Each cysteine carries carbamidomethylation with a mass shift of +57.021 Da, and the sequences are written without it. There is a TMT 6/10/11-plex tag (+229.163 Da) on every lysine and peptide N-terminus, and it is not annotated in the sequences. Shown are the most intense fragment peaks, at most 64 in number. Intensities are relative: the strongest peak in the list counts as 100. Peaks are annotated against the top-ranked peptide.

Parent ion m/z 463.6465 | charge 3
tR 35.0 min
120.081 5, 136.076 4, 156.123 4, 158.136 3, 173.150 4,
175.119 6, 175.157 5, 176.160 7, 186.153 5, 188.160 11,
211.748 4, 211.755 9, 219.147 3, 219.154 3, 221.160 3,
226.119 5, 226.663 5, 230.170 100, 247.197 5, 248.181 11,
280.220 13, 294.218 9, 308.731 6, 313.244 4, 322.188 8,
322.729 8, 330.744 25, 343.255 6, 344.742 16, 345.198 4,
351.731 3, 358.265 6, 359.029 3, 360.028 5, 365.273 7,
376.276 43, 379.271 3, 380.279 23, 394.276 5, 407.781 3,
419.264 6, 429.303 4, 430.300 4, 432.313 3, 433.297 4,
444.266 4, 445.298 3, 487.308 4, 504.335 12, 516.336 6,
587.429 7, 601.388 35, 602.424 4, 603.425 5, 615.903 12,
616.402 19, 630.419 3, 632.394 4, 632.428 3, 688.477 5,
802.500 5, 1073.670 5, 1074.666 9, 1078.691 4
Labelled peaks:
376.276	y1 +K
504.335	y2 +Q
632.394	y4 +GA
802.500	y6 +GL
587.429	b1 +K
294.218	b1^2+
322.729	b2^2+ +G
379.271	b3^2+ +L
407.781	b4^2+ +G
358.265	y1-H2O
487.308	y2-NH3
230.170	intact tag
Candidate sequences:
1. KGLGAQK (0.99)
Modified residues: only the fixed ones; Formula: C54[13C]12H116N13[15N]3O15; Calculated monoisotopic mass: 1387.9120 Da; Mass error: +4.1 ppm; Matched intensity: 36%; Bond coverage: 6 of 6; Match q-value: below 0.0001; Taxon: Mus musculus

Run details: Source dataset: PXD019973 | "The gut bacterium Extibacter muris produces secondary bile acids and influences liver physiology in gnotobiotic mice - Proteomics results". The biological material was derived from Mus musculus. Sample details: material: liver. The digest was prepared with trypsin. Spectra were acquired on Q Exactive HF.